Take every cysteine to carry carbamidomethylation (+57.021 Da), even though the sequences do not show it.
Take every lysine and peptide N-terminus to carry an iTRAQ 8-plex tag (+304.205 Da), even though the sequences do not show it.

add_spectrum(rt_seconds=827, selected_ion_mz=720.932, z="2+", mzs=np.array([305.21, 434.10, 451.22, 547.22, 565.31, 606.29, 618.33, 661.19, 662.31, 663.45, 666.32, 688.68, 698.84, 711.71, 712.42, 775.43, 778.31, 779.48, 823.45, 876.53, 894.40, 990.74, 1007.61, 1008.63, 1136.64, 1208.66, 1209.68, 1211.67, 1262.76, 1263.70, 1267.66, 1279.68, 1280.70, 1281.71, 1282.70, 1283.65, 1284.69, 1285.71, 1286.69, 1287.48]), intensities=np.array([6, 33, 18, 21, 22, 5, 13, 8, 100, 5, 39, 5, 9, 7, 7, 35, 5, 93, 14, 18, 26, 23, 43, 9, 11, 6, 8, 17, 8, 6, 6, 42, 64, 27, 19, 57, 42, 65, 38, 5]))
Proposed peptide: ELDITNK
ID confidence: 99%
Alternative assignments: -
Mods: only the fixed ones; Theoretical neutral mass: 1439.8445 Da; Bonds covered: 6 of 6; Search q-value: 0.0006; Protein's organism: Saccharomyces cerevisiae; Order not fixed by the main ion series: none
Peak assignments: 434.10 b1 | 451.22 y1 | 547.22 b2 | 565.31 y2 | 662.31 b3 | 663.45 b3+i | 666.32 y3 | 775.43 b4 | 779.48 y4 | 876.53 b5 | 894.40 y5 | 1007.61 y6 | 1008.63 y6+i

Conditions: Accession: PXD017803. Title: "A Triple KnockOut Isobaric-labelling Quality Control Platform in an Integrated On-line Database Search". Origin (species): Saccharomyces cerevisiae. The study presents a quality control platform for isobaric-tag (TMTpro) quantification built on a Triple Knock-Out yeast digest standard, in which knockout channels reveal ratio compression from ion interference. Labelled standard digests are acquired with different acquisition methods to compare interference and instrument performance. The protease used was trypsin. Peptides were fragmented with CID. MS2 resolution: low (0.5 m/z tolerance).